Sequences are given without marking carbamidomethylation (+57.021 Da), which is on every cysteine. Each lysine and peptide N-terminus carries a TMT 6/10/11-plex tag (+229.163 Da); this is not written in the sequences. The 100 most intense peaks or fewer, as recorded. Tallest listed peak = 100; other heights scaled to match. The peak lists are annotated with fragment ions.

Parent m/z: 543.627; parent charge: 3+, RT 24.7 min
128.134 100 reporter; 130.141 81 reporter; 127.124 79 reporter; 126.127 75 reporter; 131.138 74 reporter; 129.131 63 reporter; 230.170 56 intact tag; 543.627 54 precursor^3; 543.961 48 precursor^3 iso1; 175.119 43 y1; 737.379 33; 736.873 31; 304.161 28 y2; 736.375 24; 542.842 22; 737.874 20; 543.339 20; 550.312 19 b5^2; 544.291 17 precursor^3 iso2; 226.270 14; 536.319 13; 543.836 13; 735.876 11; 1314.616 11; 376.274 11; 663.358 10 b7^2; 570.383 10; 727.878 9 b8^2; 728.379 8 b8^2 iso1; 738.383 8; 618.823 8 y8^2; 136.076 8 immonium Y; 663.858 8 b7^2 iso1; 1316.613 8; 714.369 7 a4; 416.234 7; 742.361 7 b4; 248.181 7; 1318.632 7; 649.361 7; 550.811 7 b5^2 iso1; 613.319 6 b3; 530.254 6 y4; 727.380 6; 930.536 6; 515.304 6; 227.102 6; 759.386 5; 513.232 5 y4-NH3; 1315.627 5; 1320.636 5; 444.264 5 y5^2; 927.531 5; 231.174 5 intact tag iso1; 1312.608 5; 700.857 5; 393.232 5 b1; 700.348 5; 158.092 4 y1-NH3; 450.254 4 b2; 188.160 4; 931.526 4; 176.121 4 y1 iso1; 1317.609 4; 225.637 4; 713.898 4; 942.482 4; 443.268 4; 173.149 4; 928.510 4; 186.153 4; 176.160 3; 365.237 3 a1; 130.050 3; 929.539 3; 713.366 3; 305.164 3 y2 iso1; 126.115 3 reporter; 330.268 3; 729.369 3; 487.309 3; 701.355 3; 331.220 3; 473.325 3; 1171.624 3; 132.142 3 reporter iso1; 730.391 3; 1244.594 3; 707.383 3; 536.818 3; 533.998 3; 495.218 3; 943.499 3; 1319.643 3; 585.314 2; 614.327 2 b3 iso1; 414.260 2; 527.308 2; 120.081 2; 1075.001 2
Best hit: YGYEKPEER - 99%
PTMs: only the fixed ones; Protein: Ubiquitin-conjugating enzyme E2 G1 (UBE2G1, P62253); Location: 102-110; Species: Homo sapiens; Precursor neutral mass: 1627.859 Da; Residues the ladder does not order: P6-E7

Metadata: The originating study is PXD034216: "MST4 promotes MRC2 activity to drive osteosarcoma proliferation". Derived from Homo sapiens. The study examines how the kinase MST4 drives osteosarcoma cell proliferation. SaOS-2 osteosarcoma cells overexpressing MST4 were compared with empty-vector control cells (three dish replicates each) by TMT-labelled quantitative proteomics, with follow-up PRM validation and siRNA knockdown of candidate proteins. The sample: strain: SaOS-2; material: osteosarcoma cells; tmt mix: MST4 overexpression and empty vector control, three replicates each. Digestion was done with trypsin. Recorded with HCD fragmentation (instrument: Orbitrap Fusion).